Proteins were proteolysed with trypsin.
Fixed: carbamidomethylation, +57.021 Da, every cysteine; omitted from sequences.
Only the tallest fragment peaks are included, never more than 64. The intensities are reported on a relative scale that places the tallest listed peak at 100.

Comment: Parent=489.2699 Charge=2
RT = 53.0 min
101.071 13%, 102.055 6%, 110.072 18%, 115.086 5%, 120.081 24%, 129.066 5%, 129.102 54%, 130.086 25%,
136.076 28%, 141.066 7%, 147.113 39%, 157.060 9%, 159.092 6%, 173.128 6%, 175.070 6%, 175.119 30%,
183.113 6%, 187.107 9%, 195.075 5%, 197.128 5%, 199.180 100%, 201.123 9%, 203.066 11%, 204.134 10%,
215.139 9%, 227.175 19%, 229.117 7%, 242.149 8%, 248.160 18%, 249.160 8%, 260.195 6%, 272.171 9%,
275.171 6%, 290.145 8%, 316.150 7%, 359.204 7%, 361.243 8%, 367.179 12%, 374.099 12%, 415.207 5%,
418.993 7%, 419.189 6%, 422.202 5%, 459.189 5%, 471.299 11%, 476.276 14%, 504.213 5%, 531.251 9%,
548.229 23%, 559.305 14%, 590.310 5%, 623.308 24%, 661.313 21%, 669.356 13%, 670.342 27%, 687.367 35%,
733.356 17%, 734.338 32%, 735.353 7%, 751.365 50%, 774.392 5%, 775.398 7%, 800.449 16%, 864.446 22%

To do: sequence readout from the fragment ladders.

The precursor at m/z 489.2699, charge 2+, has a neutral mass of 976.525 Da.

y ions: C-terminus first, starting mass water plus a proton (19.018):
y1 147.113: +128.095 = K
y2 248.160: +101.047 = T
y3 361.243: +113.083 = L/I
y4 476.276: +115.033 = D
y5 623.308: +147.032 = M(+15.99)
y6 751.365: +128.057 = Q
y7 864.446: +113.081 = L/I
The last y ion falls 113.09 short of MH+, which corresponds to L/I

Match: LLQM(ox)DLTK, calculated mass 976.526 Da. The mass differences alone cannot distinguish L from I.

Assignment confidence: almost certain
Explained peaks:
101.071: immonium Q
129.102: y1-H2O
130.086: y1-NH3
147.113: y1
199.180: a2
227.175: b2
248.160: y2
361.243: y3
367.179: y6-H2O(2+)
476.276: y4
504.213: internal-LQM(ox)D
559.305: y5-CH4SO
623.308: y5
687.367: y6-CH4SO
733.356: y6-H2O
734.338: y6-NH3
751.365: y6
800.449: y7-CH4SO
864.446: y7